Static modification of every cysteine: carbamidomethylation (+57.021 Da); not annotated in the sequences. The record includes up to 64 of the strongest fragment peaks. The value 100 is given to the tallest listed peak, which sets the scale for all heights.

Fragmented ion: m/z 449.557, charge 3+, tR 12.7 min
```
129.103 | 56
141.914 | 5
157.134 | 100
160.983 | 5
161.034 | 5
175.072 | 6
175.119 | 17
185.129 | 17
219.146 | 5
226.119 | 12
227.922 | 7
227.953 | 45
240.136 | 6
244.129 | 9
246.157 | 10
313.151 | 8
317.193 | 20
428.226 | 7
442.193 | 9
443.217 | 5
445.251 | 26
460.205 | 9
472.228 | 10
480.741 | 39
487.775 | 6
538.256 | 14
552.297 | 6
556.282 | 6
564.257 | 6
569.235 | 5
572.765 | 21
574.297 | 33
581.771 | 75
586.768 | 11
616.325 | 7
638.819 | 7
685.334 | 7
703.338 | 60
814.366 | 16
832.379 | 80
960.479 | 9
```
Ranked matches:
  ALSDKQ(deam)EEQAAR: high, 99%
Modifications: deamidation on Q6; Formula: C54H91N17O23; Matched intensity: 72%; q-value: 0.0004; Neutral mass: 1345.649 Da; Order not shown by the fragments: A1-L2
Fragment ions:
- a2, 157.134
- y7, 832.379
- y10(2+), 581.771
- y6, 703.338
- y8(2+), 480.741
- y5, 574.297
- y4, 445.251
- y10-H2O(2+), 572.765
- y3, 317.193
- y1, 175.119
- b2, 185.129
- y7-H2O, 814.366
- y9(2+), 538.256
- y8-NH3(2+), 472.228
- y2, 246.157
- internal-DK, 244.129
- y8, 960.479
- internal-SDKQ(deam), 460.205
- y6-H2O, 685.334
- y4-NH3, 428.226
- y5-H2O, 556.282

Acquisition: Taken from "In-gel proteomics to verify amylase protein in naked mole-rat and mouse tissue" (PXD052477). The study's record names Mus musculus and Heterocephalus glaber. Conditions of this sample: extract: in-gel tryptic digest. The protein sample was treated with trypsin for digestion. The fragmentation method was HCD, and the measurements were made on Orbitrap Exploris 480.